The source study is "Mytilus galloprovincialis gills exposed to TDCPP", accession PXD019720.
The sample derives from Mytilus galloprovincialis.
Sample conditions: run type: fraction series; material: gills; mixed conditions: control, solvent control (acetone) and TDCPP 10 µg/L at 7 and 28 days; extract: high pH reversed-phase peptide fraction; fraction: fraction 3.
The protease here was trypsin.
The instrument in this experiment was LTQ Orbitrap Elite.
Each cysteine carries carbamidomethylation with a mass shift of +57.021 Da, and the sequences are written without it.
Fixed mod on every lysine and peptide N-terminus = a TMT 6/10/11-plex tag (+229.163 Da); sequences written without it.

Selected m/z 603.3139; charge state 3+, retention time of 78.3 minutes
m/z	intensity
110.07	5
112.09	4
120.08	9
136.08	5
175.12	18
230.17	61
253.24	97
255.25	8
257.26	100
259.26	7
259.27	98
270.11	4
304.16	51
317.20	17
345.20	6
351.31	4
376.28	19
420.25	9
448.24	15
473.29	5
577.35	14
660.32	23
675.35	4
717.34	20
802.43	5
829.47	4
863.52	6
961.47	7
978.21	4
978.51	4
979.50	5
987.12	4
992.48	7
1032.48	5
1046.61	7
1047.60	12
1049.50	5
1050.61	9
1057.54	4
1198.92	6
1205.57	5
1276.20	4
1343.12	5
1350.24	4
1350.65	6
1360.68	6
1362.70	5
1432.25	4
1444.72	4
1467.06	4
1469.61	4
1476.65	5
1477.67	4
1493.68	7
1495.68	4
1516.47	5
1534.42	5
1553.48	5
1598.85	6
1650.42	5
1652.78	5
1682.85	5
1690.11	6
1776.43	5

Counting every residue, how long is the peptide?
12 residues in total.

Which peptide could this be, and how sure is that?
SMPDGISDKDER
Est. probability: 99%

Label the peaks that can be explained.
y1 (175.12), y2 (304.16), y6 (978.51), y10 (1360.68), b1 (317.20), b2 (448.24), b4 (660.32), b5 (717.34), b8 (1032.48), y6-NH3 (961.47), a2 (420.25), internal PDG (270.11), internal SDKD (675.35), imm. R-NH3 (112.09), intact tag (230.17)